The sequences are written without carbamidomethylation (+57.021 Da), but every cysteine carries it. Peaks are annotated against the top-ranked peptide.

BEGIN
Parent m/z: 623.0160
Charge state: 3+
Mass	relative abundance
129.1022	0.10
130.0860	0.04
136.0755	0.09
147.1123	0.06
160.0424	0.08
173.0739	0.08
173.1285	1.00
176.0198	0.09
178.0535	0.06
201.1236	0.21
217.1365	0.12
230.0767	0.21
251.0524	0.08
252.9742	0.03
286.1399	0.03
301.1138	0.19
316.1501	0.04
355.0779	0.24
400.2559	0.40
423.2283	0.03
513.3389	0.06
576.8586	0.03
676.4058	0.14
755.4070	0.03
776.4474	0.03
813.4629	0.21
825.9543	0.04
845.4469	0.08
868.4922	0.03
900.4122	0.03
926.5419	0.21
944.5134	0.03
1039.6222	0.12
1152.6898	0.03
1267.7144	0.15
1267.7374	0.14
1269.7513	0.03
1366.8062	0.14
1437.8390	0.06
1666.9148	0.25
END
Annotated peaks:
- a2+, 173.1285
- y4+, 400.2559
- y15+, 1666.9148
- y7+, 813.4629
- y8+, 926.5419
- int(DN), 230.0767
- b2+, 201.1236
- int(DNA), 301.1138
- y6+, 676.4058
- y12+, 1366.8062
- y11+, 1267.7374
- y9+, 1039.6222
- y1-H2O+, 129.1022
- imm(Y), 136.0755
- y1+, 147.1123
- y5+, 513.3389
- y13+, 1437.8390
- y1-NH3+, 130.0860
- b3+, 316.1501
- y10++, 576.8586
- y14++, 776.4474
- int(AVD), 286.1399
Candidate: SLDNAVDLILHYLPGVK, probability 99%
Modified residues: none | Theoretical neutral mass: 1866.0251 Da | Precursor mass error: +0.6 ppm | Matched intensity: 75% | Bonds covered: 13 of 16 | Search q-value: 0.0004 | Protein: Sphingomyelin phosphodiesterase (NEMVEDRAFT_v1g40552, A7SYL6) | Protein positions: 29-45 | Precursor neutral mass: 1866.026 Da

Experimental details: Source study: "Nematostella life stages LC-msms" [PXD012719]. Species of origin: Nematostella vectensis. The digesting enzyme was trypsin. MS used: Q Exactive. Where isotope peaks gave a fragment's charge, it was converted to its singly charged m/z.